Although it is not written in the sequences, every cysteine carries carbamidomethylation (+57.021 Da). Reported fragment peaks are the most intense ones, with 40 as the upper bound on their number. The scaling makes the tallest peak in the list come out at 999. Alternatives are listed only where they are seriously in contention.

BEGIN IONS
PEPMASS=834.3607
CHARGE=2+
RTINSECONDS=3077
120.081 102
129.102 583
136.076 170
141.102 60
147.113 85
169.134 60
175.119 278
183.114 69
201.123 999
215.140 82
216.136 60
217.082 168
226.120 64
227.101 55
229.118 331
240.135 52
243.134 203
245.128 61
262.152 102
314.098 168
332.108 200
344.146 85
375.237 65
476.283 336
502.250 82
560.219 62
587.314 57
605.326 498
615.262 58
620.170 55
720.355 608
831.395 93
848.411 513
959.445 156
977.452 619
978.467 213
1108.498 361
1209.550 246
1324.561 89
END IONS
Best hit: DLDDTMEQN[+0.9840]ETLSR
Match probability: 99%
Competing matches: n/a
PTMs: deamidation on N9 | Formula: C65H106N18O31S | Error: +4.6 ppm | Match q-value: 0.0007 | Neutral mass: 1666.707 Da
Annotation: 175.119 -> y1, 201.123 -> a2, 215.140 -> internal-TL, 217.082 -> internal-DT, 229.118 -> b2, 245.128 -> y2-NH3, 262.152 -> y2, 314.098 -> internal-DDT-H2O, 332.108 -> internal-DDT, 344.146 -> b3, 375.237 -> y3, 476.283 -> y4, 560.219 -> b5, 587.314 -> y5-H2O, 605.326 -> y5, 720.355 -> y6, 831.395 -> y7-NH3, 848.411 -> y7, 959.445 -> y8-H2O, 977.452 -> y8, 1108.498 -> y9, 1209.550 -> y10, 1324.561 -> y11

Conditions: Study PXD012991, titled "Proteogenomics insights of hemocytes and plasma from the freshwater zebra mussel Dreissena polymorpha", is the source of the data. The sample derives from Dreissena polymorpha. Digest: trypsin. The spectra were recorded on Q Exactive.